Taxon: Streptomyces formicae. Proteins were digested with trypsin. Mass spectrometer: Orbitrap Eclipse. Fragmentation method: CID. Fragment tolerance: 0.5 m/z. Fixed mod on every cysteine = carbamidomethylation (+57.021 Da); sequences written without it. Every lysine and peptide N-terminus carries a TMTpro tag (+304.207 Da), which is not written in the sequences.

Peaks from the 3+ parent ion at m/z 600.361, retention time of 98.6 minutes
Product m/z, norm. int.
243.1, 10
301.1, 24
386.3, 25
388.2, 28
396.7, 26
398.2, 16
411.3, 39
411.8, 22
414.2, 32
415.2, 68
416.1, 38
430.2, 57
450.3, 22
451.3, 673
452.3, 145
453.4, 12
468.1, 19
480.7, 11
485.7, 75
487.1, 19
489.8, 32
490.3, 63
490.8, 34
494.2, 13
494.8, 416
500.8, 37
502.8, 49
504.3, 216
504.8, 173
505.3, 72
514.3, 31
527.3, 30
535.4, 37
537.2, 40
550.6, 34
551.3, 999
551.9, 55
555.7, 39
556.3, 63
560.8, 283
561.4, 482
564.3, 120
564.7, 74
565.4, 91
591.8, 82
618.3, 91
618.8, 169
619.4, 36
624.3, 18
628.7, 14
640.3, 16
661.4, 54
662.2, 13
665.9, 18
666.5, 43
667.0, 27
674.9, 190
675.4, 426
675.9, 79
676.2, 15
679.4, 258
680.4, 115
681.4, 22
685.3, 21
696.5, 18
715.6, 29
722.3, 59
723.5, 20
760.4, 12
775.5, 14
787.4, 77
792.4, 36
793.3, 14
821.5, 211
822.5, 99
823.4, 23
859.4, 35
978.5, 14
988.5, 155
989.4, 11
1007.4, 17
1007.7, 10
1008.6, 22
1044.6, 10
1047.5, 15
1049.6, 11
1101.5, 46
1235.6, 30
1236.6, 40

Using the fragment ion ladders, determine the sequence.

In neutral form, the 3+ precursor at m/z 600.361 has a mass of 1798.061 Da.

y series, C-terminal residue first, counted from water plus a proton (19.018):
y1 451.3: +432.3 = K(+304.21)
y2 564.3: +113.0 = L/I
y3 679.4: +115.1 = D
y4 792.4: +113.0 = L/I
MH+ minus the last y ion: 1006.7 = a gap of unknown composition

Series: b; read from: N-terminus; start: a proton (1.007):
b(n) 722.3: +721.3 = a gap of unknown composition
b(n) 821.5: +99.2 = V
b(n) 1235.6: +414.1 = a gap of unknown composition
Remaining mass between the last b ion and MH+ - H2O: 545.5 = perhaps K(+304.21) + L/I (order unknown)

The complement of y 792.4 lies 186.2 from b 821.5: W

These steps get as far as {721.3}VWLDLK, leaving the gaps open. Read L as L or I.

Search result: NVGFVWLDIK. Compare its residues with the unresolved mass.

- (+304.21)-NVGF: calculated 721.408, observed 721.3
Calculated mass 1798.064 Da; observed 1798.061 Da.

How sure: high, 99%
Fragment matches: 396.7 is y4++; 411.3 is b5++; 451.3 is y1; 452.3 is y1 13C; 489.8 is y5++; 504.3 is b6++; 551.9 is b7-H2O++; 560.8 is b7++; 564.3 is y2; 618.8 is b8++; 661.4 is y3-H2O; 662.2 is y3-H2O 13C; 674.9 is b9++; 679.4 is y3; 680.4 is y3 13C; 722.3 is b4; 723.5 is b4 13C; 792.4 is y4; 793.3 is y4 13C; 821.5 is b5; 822.5 is b5 13C; 1235.6 is b8